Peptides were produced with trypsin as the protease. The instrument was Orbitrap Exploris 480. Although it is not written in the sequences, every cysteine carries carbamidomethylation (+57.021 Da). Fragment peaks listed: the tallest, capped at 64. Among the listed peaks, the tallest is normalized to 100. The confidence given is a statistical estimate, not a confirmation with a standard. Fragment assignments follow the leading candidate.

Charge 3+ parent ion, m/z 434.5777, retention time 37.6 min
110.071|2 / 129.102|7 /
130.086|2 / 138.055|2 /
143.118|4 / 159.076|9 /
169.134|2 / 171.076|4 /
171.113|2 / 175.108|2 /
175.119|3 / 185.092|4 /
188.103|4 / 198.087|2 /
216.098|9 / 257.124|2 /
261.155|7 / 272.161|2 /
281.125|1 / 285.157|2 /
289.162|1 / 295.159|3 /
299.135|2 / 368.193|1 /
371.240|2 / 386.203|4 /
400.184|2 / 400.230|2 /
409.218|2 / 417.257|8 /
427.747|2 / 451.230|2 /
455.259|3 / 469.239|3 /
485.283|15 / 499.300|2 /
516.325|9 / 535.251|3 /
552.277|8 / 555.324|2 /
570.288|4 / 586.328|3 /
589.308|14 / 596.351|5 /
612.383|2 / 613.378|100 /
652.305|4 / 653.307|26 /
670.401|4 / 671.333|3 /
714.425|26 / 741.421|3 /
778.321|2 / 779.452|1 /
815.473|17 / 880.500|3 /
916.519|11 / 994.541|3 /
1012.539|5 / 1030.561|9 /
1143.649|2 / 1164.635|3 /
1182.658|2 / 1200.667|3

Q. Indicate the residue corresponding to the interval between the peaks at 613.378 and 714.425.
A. That is a gap of 101.047, so it matches threonine (T) (residue mass 101.048).

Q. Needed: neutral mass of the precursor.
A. 1300.711 Da [(m/z − 1.00728) × 3].

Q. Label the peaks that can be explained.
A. 129.102 -> y1-H2O, 130.086 -> y1-NH3, 143.118 -> int GL-CO, 159.076 -> b2, 171.113 -> int GL, 188.103 -> int NT-CO, 198.087 -> int NT-H2O, 216.098 -> int NT, 272.161 -> b3, 285.157 -> int GLN, 368.193 -> b4-H2O, 386.203 -> b4, 400.230 -> y3-NH3, 417.257 -> y3, 469.239 -> b5-H2O, 499.300 -> y4-NH3, 516.325 -> y4, 570.288 -> b6-H2O, 596.351 -> y5-NH3, 613.378 -> y5, 671.333 -> b7-H2O, 714.425 -> y6, 815.473 -> y7, 916.519 -> y8, 1030.561 -> y9, 1143.649 -> y10, 1182.658 -> y11-H2O, 1200.667 -> y11

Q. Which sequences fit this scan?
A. TGLNTTTPVNRK
Match probability: 0.99

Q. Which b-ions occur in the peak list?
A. b2, b3 and b4.

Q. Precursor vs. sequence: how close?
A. We calculate m/z 434.5772, so the error is +1.0 ppm.